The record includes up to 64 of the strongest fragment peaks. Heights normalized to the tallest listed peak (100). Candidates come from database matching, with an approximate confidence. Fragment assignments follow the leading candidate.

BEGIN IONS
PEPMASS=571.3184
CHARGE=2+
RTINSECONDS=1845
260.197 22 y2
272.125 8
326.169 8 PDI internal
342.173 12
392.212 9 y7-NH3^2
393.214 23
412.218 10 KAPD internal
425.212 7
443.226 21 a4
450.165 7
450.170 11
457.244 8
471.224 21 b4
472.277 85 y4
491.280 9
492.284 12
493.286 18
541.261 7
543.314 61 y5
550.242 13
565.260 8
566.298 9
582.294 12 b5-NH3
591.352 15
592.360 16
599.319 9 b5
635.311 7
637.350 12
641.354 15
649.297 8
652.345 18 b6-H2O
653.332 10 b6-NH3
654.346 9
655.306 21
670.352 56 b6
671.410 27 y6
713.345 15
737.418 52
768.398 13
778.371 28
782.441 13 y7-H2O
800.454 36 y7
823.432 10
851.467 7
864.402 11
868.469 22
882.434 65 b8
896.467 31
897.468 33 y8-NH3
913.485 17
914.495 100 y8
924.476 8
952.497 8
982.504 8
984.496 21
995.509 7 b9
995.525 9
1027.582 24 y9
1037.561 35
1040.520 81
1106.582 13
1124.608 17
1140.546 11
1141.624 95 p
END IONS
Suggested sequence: NLNEKAPDIK (confidence 0.99)
Modifications: none
Chemical formula: C49H84N14O17
Mass error: +7.3 ppm
Matched intensity: 52%
Neutral mass: 1140.622 Da
Cleavage: one end was not made by the enzyme
Order not shown by the fragments: P7-D8

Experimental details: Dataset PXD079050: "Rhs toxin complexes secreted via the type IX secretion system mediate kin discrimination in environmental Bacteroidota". The biological material was derived from Chryseobacterium nematophagum. Conditions of this sample: material: culture supernatant (secreted proteins); genotype: wild type; time: overnight culture; extract: TCA precipitation. For digestion, trypsin was used. The data come from timsTOF HT.